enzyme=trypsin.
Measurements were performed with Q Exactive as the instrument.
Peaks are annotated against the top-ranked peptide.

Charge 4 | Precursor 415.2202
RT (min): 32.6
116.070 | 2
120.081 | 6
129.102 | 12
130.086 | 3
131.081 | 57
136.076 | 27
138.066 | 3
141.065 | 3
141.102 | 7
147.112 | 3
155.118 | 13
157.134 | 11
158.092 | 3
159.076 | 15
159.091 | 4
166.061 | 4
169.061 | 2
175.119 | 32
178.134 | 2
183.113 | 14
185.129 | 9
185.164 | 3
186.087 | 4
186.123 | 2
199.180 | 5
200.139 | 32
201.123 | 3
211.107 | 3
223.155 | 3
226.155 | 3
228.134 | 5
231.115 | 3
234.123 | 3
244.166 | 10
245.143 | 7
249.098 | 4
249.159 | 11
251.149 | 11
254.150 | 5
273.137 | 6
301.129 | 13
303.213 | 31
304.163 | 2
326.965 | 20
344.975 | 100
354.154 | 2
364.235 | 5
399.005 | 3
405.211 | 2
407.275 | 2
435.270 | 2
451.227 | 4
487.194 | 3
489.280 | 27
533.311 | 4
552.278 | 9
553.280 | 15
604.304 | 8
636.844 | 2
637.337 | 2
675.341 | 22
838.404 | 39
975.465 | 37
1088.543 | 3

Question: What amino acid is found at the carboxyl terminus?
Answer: Arginine [R].

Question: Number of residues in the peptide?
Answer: Number of residues: 15.

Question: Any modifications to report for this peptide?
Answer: No.

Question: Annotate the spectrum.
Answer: 175.119 -> y1 +R, 303.213 -> y2 +K, 489.280 -> y4 +GE, 245.143 -> y4^2, 604.304 -> y5 +D, 675.341 -> y6 +A, 838.404 -> y7 +Y, 975.465 -> y8 +H, 1088.543 -> y9 +I, 636.844 -> y11^2 +AL, 159.076 -> b2 +SA, 158.092 -> y1-NH3, 141.065 -> b2-H2O, 131.081 -> a2, 157.134 -> int. IA-CO, 185.129 -> int. IA, 186.087 -> int. AN, 200.139 -> int. NI-CO, 223.155 -> int. IH-CO, 228.134 -> int. NI, 251.149 -> int. IH, 273.137 -> int. HY-CO, 301.129 -> int. HY, 364.235 -> int. LIH, 435.270 -> int. ALIH, 487.194 -> int. HYAD, 136.076 -> imm. Y

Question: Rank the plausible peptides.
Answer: SANIALIHYADGEKR
Match probability: 0.99

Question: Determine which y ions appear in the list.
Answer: y1, y2, y4, y5, y6, y7, y8, y9 and y11.